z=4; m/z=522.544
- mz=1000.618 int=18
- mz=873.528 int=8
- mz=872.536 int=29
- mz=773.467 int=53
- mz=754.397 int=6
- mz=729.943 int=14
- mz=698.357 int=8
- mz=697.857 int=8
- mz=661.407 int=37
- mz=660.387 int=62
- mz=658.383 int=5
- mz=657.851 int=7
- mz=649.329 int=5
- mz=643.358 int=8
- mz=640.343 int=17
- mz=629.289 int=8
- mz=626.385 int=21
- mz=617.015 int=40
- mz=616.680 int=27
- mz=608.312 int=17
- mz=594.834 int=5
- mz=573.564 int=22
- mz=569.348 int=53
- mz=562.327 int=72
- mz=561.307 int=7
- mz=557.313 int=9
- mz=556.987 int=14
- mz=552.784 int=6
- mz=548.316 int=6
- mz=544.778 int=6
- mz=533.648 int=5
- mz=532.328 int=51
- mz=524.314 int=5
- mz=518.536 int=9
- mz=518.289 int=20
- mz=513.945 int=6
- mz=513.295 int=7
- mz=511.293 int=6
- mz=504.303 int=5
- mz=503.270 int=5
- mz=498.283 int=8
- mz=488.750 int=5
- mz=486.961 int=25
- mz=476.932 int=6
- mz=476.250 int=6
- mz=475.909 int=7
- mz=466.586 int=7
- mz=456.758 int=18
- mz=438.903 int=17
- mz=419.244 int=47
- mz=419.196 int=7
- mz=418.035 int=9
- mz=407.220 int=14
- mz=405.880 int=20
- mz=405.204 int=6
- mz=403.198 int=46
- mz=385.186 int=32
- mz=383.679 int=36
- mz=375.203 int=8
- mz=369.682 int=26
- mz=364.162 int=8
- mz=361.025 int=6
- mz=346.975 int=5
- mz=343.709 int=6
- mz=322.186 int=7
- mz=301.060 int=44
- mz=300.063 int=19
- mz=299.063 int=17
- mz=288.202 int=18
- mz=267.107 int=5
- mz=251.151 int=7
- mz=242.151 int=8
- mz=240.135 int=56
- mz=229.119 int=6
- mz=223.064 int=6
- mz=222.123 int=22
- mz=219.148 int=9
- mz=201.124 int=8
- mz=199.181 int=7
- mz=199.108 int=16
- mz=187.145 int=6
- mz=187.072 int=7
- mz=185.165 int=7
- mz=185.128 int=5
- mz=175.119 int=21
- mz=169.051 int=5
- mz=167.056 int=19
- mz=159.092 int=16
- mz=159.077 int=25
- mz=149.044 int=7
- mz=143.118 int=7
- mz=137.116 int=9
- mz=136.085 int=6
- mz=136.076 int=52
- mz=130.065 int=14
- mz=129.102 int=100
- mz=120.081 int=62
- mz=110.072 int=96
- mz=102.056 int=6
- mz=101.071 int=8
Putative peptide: [Gln->pyro-Glu]-QKYPEHAIHKVLQLMLR
Assignment confidence: 99%
PTMs: cyclisation to pyroglutamate on the N-terminus | Intensity explained: 59% | Backbone bonds with an ion: 13 of 16 | From protein: DNA replication licensing factor MCM5 (MCM5, P33992) | Organism: Homo sapiens | Neutral mass: 2086.147 Da
Marked peaks: Q immonium (101.071), E immonium (102.056), H immonium (110.072), Y immonium (136.076), y(1) (175.119), AI internal (185.128), b(2)-H2O (222.123), b(2) (240.135), LQ internal (242.151), IH internal (251.151), EH internal (267.107), y(2) (288.202), y(5)-NH3++ (322.186), PEH internal (364.162), a(3) (375.203), b(6)++ (383.679), b(3)-H2O (385.186), b(3) (403.198), b(10)+++ (405.880), b(7)++ (419.196), y(3) (419.244), b(11)+++ (438.903), y(12)+++ (486.961), precursor-NH3++++ (518.289), precursor-NH3++++ M+1 (518.536), y(4) (532.328), y(14)+++ (562.327), y(9)++ (569.348), b(10)++ (608.312), y(15)+++ (616.680), y(15)+++ M+1 (617.015), b(5) (629.289), y(5)-NH3 (643.358), b(11)-NH3++ (649.329), b(11)++ (657.851), y(5) (660.387), y(11)++ (661.407), y(12)++ (729.943), y(6) (773.467), y(7) (872.536)

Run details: The sample was sourced from Homo sapiens. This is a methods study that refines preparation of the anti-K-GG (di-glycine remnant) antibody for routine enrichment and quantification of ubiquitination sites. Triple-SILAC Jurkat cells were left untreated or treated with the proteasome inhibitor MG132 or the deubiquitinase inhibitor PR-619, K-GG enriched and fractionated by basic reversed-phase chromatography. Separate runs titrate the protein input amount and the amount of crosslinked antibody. Recorded for this sample: strain: Jurkat; extract: K-GG peptide immunoprecipitation; method: SILAC triple labelling (light/medium/heavy), basic reversed-phase fractionation; fraction: basic reversed-phase fraction 6. Proteins were digested with trypsin. Fragmented by HCD.